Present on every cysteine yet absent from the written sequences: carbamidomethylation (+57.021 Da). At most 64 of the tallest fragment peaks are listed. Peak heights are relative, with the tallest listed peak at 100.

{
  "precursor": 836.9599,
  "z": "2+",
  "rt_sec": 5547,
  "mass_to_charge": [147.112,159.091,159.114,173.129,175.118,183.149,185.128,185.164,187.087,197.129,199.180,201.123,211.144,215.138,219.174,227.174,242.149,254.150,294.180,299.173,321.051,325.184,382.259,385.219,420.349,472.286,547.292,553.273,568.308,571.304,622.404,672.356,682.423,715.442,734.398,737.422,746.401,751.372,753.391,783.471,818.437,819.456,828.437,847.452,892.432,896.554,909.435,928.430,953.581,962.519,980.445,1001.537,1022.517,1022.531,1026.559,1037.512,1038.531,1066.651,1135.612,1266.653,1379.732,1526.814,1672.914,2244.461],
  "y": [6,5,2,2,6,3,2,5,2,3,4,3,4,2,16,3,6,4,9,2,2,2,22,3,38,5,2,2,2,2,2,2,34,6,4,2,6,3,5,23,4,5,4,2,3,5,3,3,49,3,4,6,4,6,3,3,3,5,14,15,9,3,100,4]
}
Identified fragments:
  147.112 y1
  294.180 y2
  385.219 b3
  909.435 b7
  1022.531 b8
  1135.612 b9
  568.308 b9^2+
  1266.653 b10
  1379.732 b11
  1526.814 b12
  828.437 p-NH3^2+
  1672.914 p
Shortlist:
  RLDFTEFLLMIFK [90%]
Mods: none | Matched intensity: 34% | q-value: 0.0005 | Source protein: Filaggrin-2 (FLG2, Q5D862) | Observed mass: 1671.905 Da | Order taken from the database: R1-D3, F4-F7

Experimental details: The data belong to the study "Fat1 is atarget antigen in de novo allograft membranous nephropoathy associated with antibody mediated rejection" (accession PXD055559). Biological source: Homo sapiens. Recorded for this sample: material: kidney allograft glomeruli (laser-microdissected, FFPE). Enzymatic digestion was performed using trypsin. The data come from Q Exactive.